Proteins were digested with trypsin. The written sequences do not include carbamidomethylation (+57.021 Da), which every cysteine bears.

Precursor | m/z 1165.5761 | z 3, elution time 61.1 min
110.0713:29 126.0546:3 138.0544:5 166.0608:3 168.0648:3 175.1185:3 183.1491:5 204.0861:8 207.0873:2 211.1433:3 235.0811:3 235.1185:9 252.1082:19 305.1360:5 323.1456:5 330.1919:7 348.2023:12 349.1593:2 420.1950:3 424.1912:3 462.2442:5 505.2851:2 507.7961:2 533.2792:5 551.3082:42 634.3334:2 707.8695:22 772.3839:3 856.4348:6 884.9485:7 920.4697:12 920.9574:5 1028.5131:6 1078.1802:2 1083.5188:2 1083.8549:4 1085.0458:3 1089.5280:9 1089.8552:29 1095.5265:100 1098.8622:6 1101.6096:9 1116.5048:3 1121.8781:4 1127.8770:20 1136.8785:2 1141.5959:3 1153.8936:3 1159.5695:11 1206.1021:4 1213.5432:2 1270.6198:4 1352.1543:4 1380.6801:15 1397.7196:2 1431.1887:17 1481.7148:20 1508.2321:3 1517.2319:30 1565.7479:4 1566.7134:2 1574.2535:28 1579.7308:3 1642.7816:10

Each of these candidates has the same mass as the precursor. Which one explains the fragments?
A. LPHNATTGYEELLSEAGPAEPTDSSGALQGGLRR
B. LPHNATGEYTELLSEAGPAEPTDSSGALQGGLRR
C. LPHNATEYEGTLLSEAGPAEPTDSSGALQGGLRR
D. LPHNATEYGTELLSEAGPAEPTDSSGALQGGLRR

Choice A, LPHNATTGYEELLSEAGPAEPTDSSGALQGGLRR. The number of matched b and y ions is 28 for A, 25 for B, 24 for C and 25 for D.

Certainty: 99%
Fragment matches: 1095.5265 is y32^3+, 551.3082 is y11^2+, 1517.2319 is y30^2+, 110.0713 is Imm-H, 1574.2535 is y31^2+, 707.8695 is y14^2+, 1481.7148 is y29^2+, 1127.8770 is y33^3+, 252.1082 is HN internal, 1431.1887 is y28^2+, 1380.6801 is y27^2+, 348.2023 is b3, 920.4697 is y19^2+, 1159.5695 is precursor-18^3+, 1642.7816 is y32^2+, 1101.6096 is y11, 235.1185 is PH internal, 1089.5280 is b21^2+, 330.1919 is b3-18, 884.9485 is y18^2+, 856.4348 is y17^2+, 1028.5131 is y21^2+, 533.2792 is b5, 323.1456 is HNA internal, 920.9574 is y19^2+ M+1, 462.2442 is b4, 183.1491 is a2, 1206.1021 is y24^2+, 1270.6198 is y25^2+, 1352.1543 is y26^2+, 1565.7479 is y31-17^2+, 175.1185 is y1, 211.1433 is b2, 1085.0458 is y22^2+, 1141.5959 is y23^2+, 424.1912 is HNAT internal, 420.1950 is PHNA internal, 772.3839 is y15^2+, 1508.2321 is y30-18^2+, 634.3334 is b6, 1397.7196 is y14-17, 507.7961 is y10^2+, 505.2851 is a5, 349.1593 is PHN internal, 1213.5432 is b11